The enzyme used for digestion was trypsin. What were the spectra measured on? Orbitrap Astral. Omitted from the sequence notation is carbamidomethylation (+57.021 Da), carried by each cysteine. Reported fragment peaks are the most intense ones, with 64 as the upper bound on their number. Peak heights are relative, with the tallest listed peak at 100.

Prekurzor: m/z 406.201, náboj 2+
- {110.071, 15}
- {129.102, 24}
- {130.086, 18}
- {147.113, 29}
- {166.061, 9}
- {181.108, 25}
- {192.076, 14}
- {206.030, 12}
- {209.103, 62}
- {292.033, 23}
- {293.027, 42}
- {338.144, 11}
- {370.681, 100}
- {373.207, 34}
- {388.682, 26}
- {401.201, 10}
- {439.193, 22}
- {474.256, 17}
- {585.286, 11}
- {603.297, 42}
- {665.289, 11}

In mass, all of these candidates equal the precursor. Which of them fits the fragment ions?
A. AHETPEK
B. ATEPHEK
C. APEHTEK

AHETPEK, labeled A. The b and y ion matches total 9 for A, 3 for B and 3 for C.

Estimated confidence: 0.99
Explained peaks: {"Imm-H": 110.071, "y1-H2O": 129.102, "y1-NH3": 130.086, "y1": 147.113, "a2": 181.108, "b2": 209.103, "b3": 338.144, "y6(2+)": 370.681, "y3": 373.207, "b4": 439.193, "y4": 474.256, "y5-H2O": 585.286, "y5": 603.297, "b6": 665.289}